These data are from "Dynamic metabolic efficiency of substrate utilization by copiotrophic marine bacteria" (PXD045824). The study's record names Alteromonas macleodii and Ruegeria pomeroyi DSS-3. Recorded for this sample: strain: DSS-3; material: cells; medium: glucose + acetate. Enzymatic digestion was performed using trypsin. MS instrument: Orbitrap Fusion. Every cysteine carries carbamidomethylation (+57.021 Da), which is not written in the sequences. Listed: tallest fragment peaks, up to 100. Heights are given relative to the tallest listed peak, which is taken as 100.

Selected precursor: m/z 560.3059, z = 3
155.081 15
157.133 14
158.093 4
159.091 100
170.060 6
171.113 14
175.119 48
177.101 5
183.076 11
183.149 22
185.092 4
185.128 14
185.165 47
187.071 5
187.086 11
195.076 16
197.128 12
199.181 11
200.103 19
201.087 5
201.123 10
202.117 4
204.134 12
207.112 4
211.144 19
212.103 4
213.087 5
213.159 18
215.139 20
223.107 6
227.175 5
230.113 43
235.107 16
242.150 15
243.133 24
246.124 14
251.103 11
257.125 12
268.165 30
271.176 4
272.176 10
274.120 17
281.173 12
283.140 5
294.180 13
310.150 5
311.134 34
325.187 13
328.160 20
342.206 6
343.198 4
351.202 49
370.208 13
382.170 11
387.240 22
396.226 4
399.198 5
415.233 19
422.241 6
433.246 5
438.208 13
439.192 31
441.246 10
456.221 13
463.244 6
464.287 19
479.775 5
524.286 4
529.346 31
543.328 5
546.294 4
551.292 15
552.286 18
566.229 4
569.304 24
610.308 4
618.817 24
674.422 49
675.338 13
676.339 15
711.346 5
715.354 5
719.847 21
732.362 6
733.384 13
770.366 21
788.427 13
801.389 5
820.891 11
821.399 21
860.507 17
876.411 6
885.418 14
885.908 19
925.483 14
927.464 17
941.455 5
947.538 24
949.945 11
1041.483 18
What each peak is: y2 294.180 | y3 351.202 | y4 464.287 | y5++ 281.173 | y6 674.422 | y7 860.507 | y8 947.538 | b2 200.103 | b3 328.160 | b4 399.198 | b5 456.221 | b6 569.304 | b7 732.362 | y7-NH3++ 422.241 | b2-NH3 183.076 | b3-H2O 310.150 | b3-NH3 311.134 | b4-NH3 382.170 | b5-H2O 438.208 | b5-NH3 439.192 | b6-H2O 551.292 | b8-H2O 801.389 | int AGI 242.150 | int QAG 257.125 | int PLG 268.165 | int QAGI 370.208 | int PLGF 415.233 | immonium W 159.091
Sequence: QAQAGIYSWLPLGFK
Assignment confidence: 90%
Mods: none
Chemical formula: C81H119N19O20
Precursor error: +4.8 ppm
Matched intensity: 39%
Bonds covered: 12 of 14
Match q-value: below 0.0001
Taxon: Ruegeria pomeroyi